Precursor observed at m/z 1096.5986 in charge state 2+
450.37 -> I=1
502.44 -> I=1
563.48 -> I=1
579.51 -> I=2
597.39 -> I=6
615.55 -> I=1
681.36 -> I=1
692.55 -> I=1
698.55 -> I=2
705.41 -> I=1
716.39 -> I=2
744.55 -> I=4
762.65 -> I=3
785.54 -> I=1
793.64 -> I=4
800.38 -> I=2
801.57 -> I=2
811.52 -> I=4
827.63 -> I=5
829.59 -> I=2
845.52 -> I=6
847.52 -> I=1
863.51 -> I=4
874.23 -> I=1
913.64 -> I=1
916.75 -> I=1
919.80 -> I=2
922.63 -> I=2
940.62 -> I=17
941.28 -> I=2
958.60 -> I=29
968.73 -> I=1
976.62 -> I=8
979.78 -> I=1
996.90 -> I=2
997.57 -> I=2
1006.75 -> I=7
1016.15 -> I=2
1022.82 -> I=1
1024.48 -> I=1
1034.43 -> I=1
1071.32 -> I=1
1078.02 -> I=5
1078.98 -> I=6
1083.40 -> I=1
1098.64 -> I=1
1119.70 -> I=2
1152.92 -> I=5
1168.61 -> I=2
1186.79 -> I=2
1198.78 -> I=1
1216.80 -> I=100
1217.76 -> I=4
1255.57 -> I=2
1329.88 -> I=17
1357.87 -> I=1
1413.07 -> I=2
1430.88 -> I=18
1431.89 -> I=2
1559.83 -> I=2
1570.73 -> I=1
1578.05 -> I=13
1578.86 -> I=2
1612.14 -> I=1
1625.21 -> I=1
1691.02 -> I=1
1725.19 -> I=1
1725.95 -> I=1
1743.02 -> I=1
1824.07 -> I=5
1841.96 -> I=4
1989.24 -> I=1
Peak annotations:
919.80 y8
1006.75 y9
1216.80 y11
1329.88 y12
1430.88 y13
1578.05 y14
762.65 b7
863.51 b8
976.62 b9
1841.96 b17
597.39 b6-18
744.55 b7-18
845.52 b8-18
958.60 b9-18
1168.61 b11-18
1824.07 b17-18
1217.76 y11+i
1431.89 y13+i
1578.86 y14+i
Candidates, best first: {"GTLETLFTLPISNLELVM[Oxidation]GK": "firm, 99%"}
Mods: oxidation on M18
Theoretical neutral mass: 2191.1810 Da
Error: +0.7 ppm
Backbone bonds with an ion: 7 of 19
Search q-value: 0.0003
Measured neutral mass: 2191.183 Da
Stretches of unproven order: G1-L6, P10-I11, N13-V17, M18-K20

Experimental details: The biological material was derived from Clostridioides difficile 050-P50-2011. Sample conditions: material: cells (cytoplasmic proteome); genotype: wild type; treatment: high iron; dose: 15 µM iron; time: exponential growth phase; medium: Clostridium difficile minimal medium (CDMM). Proteins were cut into peptides with trypsin. Fragmentation was carried out by CID, with LTQ Orbitrap Elite as the instrument. The fragment scans are low resolution (about ±0.5 m/z).